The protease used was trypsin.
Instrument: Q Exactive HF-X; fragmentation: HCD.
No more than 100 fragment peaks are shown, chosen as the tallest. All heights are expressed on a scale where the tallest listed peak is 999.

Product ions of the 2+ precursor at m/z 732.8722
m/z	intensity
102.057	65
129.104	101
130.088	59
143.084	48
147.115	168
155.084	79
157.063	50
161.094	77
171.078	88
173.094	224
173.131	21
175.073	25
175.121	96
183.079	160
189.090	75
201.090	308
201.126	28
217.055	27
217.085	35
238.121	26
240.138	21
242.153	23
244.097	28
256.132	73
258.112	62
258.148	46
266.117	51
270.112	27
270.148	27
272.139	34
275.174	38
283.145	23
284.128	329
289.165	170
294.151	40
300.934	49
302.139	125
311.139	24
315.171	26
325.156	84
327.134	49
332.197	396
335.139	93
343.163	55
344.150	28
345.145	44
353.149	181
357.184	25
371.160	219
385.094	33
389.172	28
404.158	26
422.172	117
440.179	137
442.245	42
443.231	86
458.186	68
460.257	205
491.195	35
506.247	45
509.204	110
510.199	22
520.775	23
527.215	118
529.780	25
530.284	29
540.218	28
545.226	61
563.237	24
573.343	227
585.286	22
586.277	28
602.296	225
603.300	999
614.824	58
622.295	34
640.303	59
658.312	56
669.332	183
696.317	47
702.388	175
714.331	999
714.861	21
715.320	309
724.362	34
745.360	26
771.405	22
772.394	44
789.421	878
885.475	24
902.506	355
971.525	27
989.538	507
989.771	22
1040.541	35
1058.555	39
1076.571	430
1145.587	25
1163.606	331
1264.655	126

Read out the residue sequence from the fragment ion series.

Since the precursor at m/z 732.8722 has charge 2+, its neutral mass is 1463.730 Da.

Take water plus a proton (19.018) as the start and read the y series from the C-terminus:
y1 147.115: +128.097 = K
y2 275.174: +128.059 = Q
y3 332.197: +57.023 = G
y4 460.257: +128.060 = Q
y5 573.343: +113.086 = L/I
y6 702.388: +129.045 = E
y7 789.421: +87.033 = S
y8 902.506: +113.085 = L/I
y9 989.538: +87.032 = S
y10 1076.571: +87.033 = S
y11 1163.606: +87.035 = S
y12 1264.655: +101.049 = T
Remainder from the last y ion to MH+: 200.08 = possibly A + E (order not shown)

With a proton (1.007) as the starting point, the b ladder from the N-terminus reads:
b2 201.090: +200.083 = possibly A + E (order not shown)
b3 302.139: +101.049 = T
b4 389.172: +87.033 = S
b6 563.237: +174.065 = perhaps S + S

Partial sequence: <gap 200.083>TSSSLSELQGQK. L = Leu or Ile.

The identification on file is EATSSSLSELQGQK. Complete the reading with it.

The gap of 200.083 is EA, calculated 200.080.
The whole peptide comes to 1463.710 Da, against 1463.730 measured.

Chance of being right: 99%
What each peak is: 147.115 [y1]; 275.174 [y2]; 332.197 [y3]; 460.257 [y4]; 573.343 [y5]; 702.388 [y6]; 789.421 [y7]; 902.506 [y8]; 989.538 [y9]; 1076.571 [y10]; 1163.606 [y11]; 1264.655 [y12]; 201.090 [b2]; 302.139 [b3]; 389.172 [b4]; 563.237 [b6]; 129.104 [y1-H2O]; 130.088 [y1-NH3]; 258.148 [y2-NH3]; 315.171 [y3-NH3]; 442.245 [y4-H2O]; 443.231 [y4-NH3]; 771.405 [y7-H2O]; 772.394 [y7-NH3]; 885.475 [y8-NH3]; 971.525 [y9-H2O]; 1058.555 [y10-H2O]; 529.780 [y10-H2O++]; 1145.587 [y11-H2O]; 183.079 [b2-H2O]; 284.128 [b3-H2O]; 371.160 [b4-H2O]; 545.226 [b6-H2O]; 658.312 [b7-H2O]; 102.057 [a1]; 173.094 [a2]; 724.362 [p-NH3++]; 157.063 [internal SS-H2O]; 161.094 [internal TS-CO]; 171.078 [internal TS-H2O]; 173.131 [internal SL-CO]; 175.073 [internal SS]; 189.090 [internal TS]; 201.126 [internal SL]; 217.085 [internal SE]; 242.153 [internal LQ]; 530.284 [y10-H2O++ 13C]